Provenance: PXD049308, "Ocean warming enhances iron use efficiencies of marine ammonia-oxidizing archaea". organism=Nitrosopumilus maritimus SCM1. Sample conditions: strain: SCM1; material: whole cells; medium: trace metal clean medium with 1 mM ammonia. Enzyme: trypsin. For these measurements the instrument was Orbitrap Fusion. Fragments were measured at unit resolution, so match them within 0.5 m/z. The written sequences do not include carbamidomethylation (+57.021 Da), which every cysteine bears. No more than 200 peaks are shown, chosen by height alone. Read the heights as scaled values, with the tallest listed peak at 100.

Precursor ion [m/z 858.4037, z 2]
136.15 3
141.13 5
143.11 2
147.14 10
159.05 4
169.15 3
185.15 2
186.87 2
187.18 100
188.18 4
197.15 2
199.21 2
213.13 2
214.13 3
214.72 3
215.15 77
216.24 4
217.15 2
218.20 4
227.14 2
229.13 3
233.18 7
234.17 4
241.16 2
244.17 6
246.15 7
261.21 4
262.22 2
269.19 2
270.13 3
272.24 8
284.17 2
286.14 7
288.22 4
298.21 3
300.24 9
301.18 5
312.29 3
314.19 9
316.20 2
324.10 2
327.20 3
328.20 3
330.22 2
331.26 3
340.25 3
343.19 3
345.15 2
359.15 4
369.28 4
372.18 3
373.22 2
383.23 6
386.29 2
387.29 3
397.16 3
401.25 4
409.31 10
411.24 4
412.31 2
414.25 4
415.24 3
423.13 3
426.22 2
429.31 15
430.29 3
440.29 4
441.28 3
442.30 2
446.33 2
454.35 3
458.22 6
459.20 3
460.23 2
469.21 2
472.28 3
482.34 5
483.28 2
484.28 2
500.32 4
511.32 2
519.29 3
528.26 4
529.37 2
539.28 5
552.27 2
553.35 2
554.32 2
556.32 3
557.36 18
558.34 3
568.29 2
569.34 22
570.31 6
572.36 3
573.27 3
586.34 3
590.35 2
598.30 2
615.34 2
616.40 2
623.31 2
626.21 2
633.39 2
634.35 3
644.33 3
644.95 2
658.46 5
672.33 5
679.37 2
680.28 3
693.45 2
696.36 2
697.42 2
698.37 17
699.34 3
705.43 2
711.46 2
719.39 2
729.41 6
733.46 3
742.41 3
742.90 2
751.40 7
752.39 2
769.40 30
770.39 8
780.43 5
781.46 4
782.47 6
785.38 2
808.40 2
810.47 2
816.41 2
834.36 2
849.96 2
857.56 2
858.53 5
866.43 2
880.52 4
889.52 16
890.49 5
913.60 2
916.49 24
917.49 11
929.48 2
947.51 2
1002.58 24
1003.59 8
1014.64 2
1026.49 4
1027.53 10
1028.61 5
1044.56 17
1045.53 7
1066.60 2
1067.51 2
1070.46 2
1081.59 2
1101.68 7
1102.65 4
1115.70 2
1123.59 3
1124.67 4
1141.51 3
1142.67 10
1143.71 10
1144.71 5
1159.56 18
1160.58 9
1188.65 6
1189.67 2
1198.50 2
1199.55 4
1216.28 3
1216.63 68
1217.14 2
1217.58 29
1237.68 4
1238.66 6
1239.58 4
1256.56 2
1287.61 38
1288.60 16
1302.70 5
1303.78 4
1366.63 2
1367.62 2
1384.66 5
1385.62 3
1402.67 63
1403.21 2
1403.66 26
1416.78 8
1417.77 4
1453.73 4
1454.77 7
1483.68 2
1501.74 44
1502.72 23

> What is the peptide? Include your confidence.
TIVDAGDQFAECYVK (very strong)

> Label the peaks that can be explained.
147.14 = y1 | 246.15 = y2 | 409.31 = y3 | 569.34 = y4 | 698.37 = y5 | 769.40 = y6 | 916.49 = y7 | 1044.56 = y8 | 1159.56 = y9 | 1216.63 = y10 | 1287.61 = y11 | 1402.67 = y12 | 1501.74 = y13 | 215.15 = b2 | 314.19 = b3 | 429.31 = b4 | 500.32 = b5 | 557.36 = b6 | 672.33 = b7 | 947.51 = b9 | 1026.49 = y8-H2O | 1027.53 = y8-NH3 | 1141.51 = y9-H2O | 1199.55 = y10-NH3 | 1384.66 = y12-H2O | 1483.68 = y13-H2O | 197.15 = b2-H2O | 411.24 = b4-H2O | 482.34 = b5-H2O | 539.28 = b6-H2O | 782.47 = b8-H2O | 187.18 = a2 | 136.15 = immonium Y | 430.29 = b4 iso1 | 483.28 = b5-H2O iso1 | 558.34 = b6 iso1 | 570.31 = y4 iso1 | 699.34 = y5 iso1 | 770.39 = y6 iso1 | 917.49 = y7 iso1 | 1028.61 = y8-NH3 iso1 | 1045.53 = y8 iso1 | 1160.58 = y9 iso1 | 1288.60 = y11 iso1 | 1502.72 = y13 iso1